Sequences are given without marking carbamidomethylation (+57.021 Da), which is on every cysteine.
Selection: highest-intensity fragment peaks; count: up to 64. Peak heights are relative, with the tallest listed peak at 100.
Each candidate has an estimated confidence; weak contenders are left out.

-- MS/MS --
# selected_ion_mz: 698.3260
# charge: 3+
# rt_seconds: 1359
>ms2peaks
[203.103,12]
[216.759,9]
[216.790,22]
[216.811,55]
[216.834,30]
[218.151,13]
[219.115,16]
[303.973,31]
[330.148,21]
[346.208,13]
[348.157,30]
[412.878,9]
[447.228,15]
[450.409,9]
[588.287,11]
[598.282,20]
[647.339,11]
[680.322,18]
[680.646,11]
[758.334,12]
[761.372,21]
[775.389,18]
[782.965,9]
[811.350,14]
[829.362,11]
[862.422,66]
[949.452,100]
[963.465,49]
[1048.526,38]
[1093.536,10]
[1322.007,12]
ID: ENKEDAAAATETTNDTAAAAK [90%]
Modifications: none | Monoisotopic mass: 2091.9556 Da | Precursor mass error: +0.3 ppm | Share of listed intensity explained: 29% | Backbone bonds with an ion: 7 of 20 | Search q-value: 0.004 | From protein: Brain acid soluble protein 1 homolog (basp1, Q1RM09) | Taxon: Danio rerio | Neutral mass: 2091.956 Da | Order not fixed by the main ion series: E1-A7, A9-E11, D15-A19, A20-K21
Matched peaks:
218.151  y2
588.287  y12-H2O 2+
647.339  y7
758.334  b7
761.372  y8
811.350  b8-H2O
829.362  b8
862.422  y9
963.465  y10
Looks chimeric with: VTM[Oxidation]VSSGGSEVGAAK, charge 2, m/z 698.34; its peaks: y4 346.208, b3 348.157, b4 447.228, y9 775.389, y11 949.452, y12 1048.526

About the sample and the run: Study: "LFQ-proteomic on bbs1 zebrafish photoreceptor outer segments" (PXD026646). Source species: Danio rerio. Study of the role of Bbs1/BBSome in zebrafish photoreceptor outer segment protein composition. Outer segments were mechanically isolated and sucrose-gradient enriched from adult (5 month) zygotic bbs1 mutants and wild-type sibling controls (4 pooled samples each) and analysed by label-free quantitative proteomics. Sample conditions: material: photoreceptor outer segments (retina); genotype: bbs1 knockout; time: adult, 5 months; extract: sucrose gradient enriched outer segments. Peptides were produced with trypsin as the protease. Mass spectrometer: Q Exactive HF. Fragmentation method: HCD.